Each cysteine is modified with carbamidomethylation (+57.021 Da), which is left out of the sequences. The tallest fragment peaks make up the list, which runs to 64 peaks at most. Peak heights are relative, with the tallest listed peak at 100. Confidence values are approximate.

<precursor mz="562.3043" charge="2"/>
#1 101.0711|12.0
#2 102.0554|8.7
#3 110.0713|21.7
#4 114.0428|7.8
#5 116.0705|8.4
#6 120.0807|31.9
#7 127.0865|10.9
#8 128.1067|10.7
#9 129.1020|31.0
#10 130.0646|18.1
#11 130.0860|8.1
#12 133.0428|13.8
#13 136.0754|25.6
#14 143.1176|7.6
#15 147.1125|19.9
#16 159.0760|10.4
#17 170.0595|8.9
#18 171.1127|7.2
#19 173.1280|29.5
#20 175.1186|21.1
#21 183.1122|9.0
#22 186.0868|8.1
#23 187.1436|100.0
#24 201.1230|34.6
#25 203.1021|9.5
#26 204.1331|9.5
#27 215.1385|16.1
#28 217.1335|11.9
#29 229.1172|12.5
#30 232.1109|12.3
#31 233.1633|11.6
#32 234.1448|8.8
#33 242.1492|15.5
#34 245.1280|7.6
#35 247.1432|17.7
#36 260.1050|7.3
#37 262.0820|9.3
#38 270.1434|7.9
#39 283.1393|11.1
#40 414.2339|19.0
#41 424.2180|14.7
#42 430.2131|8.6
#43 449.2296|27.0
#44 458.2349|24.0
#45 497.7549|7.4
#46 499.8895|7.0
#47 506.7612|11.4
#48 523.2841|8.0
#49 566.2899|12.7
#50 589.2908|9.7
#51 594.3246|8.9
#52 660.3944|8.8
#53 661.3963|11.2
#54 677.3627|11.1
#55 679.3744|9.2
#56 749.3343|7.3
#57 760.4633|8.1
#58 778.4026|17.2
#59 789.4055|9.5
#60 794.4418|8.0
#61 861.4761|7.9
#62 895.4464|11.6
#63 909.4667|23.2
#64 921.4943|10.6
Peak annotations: 147.1125 (y1 +K) | 204.1331 (y2 +G) | 424.2180 (y4 +GY) | 523.2841 (y5 +V) | 594.3246 (y6 +A) | 794.4418 (y8 +SL) | 909.4667 (y9 +D) | 215.1385 (b2 +TI) | 129.1020 (y1-18) | 130.0860 (y1-17) | 187.1436 (a2) | 136.0754 (Imm-Y)
Top candidate: TIDSLAVGYGK (99%)
Modified residues: none
Theoretical neutral mass: 1122.5921 Da
Error: +1.7 ppm
Intensity explained: 29%
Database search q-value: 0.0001

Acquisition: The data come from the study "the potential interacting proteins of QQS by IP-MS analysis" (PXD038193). The sample under study is from Arabidopsis thaliana. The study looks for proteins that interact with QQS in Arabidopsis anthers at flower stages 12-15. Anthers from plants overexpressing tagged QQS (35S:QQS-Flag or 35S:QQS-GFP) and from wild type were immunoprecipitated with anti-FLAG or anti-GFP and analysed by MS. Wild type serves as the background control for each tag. Sample conditions: material: anthers; time: flower stage 12-15; genotype: QQS overexpression (35S:QQS-Flag); extract: anti-FLAG immunoprecipitation. Proteolysis was carried out with trypsin. Measured on LTQ (HCD).